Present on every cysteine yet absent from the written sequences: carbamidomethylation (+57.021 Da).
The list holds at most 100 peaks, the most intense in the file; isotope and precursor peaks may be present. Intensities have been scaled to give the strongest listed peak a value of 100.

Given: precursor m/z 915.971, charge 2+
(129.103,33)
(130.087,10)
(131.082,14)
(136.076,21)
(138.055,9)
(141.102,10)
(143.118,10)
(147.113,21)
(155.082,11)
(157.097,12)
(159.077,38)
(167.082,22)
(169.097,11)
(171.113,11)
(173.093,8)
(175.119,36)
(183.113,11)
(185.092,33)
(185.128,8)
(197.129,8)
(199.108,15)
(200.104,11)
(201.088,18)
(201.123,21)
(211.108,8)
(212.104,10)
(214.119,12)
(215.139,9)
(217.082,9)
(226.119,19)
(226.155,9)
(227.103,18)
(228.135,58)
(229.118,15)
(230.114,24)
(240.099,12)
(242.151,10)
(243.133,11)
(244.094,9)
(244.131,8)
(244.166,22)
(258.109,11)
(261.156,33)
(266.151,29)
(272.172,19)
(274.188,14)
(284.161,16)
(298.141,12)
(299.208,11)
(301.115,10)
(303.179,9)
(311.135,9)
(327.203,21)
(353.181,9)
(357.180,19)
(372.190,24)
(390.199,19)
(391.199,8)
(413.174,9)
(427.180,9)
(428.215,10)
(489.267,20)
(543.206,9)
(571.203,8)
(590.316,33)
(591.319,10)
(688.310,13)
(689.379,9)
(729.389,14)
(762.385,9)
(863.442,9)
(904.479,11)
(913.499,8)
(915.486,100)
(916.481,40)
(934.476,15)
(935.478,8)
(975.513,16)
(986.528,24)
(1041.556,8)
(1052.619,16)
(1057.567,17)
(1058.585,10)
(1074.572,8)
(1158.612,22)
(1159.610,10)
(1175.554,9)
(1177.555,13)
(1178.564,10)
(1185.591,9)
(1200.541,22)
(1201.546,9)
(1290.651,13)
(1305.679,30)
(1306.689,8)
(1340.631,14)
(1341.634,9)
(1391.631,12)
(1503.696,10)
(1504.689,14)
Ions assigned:
mz,ion
147.113,y1 +K
244.166,y2 +P
489.267,y5 +SSA
904.479,y9
975.513,y10 +A
1074.572,y11 +V
1290.651,y13 +SE
229.118,b2 +VE
357.180,b3 +Q
428.215,b4 +A
129.103,y1-H2O
130.087,y1-NH3
226.155,y2-H2O
1057.567,y11-NH3
729.389,y15-NH3²⁺
211.108,b2-H2O
201.123,a2
Best candidate: VEQALSEVASSLQSSAPK (98%)
Mods: none | Formula: C77H131N21O30 | Theoretical neutral mass: 1829.9371 Da | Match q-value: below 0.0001 | Protein match: Tetratricopeptide repeat protein 7 N-terminal domain-containing protein (TTC7B, A0ABI7Z9F3) | Order taken from the database: V1-E2, S6-E7, S10-Q13, S14-A16
Probable second peptide in the scan: SAAENDALQQLVTVENK, 2+, precursor 915.47. Ions: b2 159.077, b3 230.114, y2 261.156, y3 390.199, y5 590.316, y9 1058.585

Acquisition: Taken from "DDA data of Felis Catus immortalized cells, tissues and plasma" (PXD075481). The sample analysed here came from Felis catus. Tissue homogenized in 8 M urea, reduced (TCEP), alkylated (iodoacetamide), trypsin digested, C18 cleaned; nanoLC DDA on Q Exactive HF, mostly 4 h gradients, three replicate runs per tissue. Sample details: material: brain tissue; health: healthy. The digesting enzyme was trypsin. Data were collected with HCD fragmentation on Q Exactive HF.